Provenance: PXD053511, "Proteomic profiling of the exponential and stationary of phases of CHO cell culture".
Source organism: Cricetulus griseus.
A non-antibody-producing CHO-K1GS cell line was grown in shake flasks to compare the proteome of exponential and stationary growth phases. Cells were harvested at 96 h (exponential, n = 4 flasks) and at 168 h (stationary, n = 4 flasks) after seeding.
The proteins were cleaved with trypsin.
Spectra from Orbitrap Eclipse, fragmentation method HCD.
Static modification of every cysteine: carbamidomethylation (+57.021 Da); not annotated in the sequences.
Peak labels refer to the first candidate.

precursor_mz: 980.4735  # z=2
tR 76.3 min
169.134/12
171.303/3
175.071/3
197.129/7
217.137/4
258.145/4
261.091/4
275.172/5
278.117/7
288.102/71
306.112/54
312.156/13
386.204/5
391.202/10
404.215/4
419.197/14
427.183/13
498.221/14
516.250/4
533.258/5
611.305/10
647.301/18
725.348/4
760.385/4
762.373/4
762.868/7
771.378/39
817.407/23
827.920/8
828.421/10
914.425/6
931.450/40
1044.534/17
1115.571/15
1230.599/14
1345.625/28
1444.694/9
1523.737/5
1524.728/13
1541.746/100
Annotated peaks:
* 275.172 = y2
* 404.215 = y3
* 533.258 = y4
* 647.301 = y5
* 760.385 = y6
* 817.407 = y7
* 931.450 = y8
* 1044.534 = y9
* 1115.571 = y10
* 1230.599 = y11
* 1345.625 = y12
* 1444.694 = y13
* 1541.746 = y14
* 771.378 = y14²⁺
* 827.920 = y15²⁺
* 175.071 = b2
* 306.112 = b3
* 419.197 = b4
* 516.250 = b5
* 258.145 = y2-NH3
* 386.204 = y3-H2O
* 914.425 = y8-NH3
* 1523.737 = y14-H2O
* 1524.728 = y14-NH3
* 762.373 = y14-H2O²⁺
* 762.868 = y14-NH3²⁺
* 288.102 = b3-H2O
* 278.117 = a3
* 391.202 = a4
* 169.134 = int(PV-CO)
* 197.129 = int(PV)
* 312.156 = int(PVD)
* 427.183 = int(PVDD)
* 498.221 = int(PVDDA)
* 611.305 = int(PVDDAI)
* 828.421 = y15²⁺+i
Ranking: {"SSMLPVDDAINGLNEEQK": "near certain, 99%"}
Chemical formula: C81H134N22O32S
Monoisotopic mass: 1958.9255 Da
Precursor error: +3.5 ppm
Cleavages seen: 15 of 17
Source protein: Isovaleryl-CoA dehydrogenase, mitochondrial (Ivd, A0A9J7G720)
Cleavage: one end was not made by the enzyme
Residues the ladder does not order: Q17-K18